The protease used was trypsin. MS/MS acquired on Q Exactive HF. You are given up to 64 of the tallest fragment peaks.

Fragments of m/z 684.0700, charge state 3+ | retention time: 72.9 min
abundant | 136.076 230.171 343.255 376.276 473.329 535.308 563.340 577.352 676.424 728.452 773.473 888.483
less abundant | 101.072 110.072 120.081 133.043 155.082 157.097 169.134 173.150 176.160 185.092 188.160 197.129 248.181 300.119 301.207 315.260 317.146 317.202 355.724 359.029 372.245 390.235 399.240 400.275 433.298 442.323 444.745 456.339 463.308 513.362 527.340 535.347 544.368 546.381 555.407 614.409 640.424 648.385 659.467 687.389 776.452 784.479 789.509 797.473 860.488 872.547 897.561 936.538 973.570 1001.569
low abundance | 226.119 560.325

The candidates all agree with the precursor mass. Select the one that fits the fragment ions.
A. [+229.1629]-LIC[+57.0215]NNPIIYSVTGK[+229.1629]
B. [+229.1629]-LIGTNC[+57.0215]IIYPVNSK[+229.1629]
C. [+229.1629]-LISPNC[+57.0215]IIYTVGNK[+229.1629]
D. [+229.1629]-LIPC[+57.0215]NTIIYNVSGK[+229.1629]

The answer is B.

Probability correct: 90%
Annotated peaks:
230.171 → whole tag
136.076 → Imm-Y
773.473 → y5+
676.424 → y4+
376.276 → y1+
888.483 → b6+
577.352 → y3+
343.255 → b1+
728.452 → b5+
860.488 → a6+
463.308 → y2+
133.043 → Imm-C(cam)
456.339 → b2+
614.409 → b4+
513.362 → b3+
1001.569 → b7+
315.260 → a1+
936.538 → y6+
973.570 → a7+
560.325 → y3-NH3+